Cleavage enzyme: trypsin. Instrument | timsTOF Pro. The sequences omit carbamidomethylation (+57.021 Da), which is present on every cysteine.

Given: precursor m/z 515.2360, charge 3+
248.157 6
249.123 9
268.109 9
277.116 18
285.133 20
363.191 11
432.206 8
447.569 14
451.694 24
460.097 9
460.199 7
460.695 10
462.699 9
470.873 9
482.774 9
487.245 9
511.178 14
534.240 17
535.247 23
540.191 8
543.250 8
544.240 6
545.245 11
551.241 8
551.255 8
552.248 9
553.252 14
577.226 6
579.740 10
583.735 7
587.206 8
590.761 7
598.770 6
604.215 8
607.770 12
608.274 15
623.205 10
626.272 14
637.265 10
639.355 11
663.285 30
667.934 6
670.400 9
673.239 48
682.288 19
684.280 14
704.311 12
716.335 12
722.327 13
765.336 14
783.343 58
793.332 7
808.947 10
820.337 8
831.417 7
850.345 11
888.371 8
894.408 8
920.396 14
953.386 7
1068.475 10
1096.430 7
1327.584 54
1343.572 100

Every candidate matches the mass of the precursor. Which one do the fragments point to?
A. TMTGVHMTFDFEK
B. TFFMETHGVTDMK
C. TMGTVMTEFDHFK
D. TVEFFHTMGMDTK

Answer D: TVEFFHTMGMDTK. Matching the b and y ions to the spectrum gives 0 for A, 1 for B, 1 for C and 10 for D.

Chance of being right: 99%
Annotation:
y11+: 1343.572
y7+: 783.343
y11-H2O++: 663.285
y8-H2O++: 451.694
y6+: 682.288
y9++: 534.240
y10++ 13C: 608.274
y7-H2O+: 765.336
y8+: 920.396
y10++: 607.770
y3+: 363.191
y8++: 460.695
int. FFH: 432.206
y5+: 551.255
y10-H2O++: 598.770
y2+: 248.157